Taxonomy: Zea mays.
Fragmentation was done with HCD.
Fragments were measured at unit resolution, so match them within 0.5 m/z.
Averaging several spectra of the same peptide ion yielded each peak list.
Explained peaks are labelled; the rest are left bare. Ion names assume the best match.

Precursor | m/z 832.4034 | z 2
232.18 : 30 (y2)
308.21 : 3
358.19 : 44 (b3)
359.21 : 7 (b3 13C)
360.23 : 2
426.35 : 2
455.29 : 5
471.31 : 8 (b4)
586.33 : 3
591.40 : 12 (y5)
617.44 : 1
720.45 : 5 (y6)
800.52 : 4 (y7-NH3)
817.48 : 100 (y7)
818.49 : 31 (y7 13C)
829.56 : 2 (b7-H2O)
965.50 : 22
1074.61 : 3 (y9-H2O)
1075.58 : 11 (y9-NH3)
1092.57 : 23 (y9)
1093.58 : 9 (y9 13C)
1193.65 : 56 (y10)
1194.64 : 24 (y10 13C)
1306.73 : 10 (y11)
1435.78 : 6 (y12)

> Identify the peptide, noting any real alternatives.
* VEEITQFPEMLDGR (almost certain)

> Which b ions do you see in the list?
b3 and b4.

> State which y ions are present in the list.
y2, y5, y6, y7, y9, y10, y11 and y12.

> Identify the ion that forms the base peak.
mz=817.48; ion=y7; description=the last 7 residues (PEMLDGR), charge 1+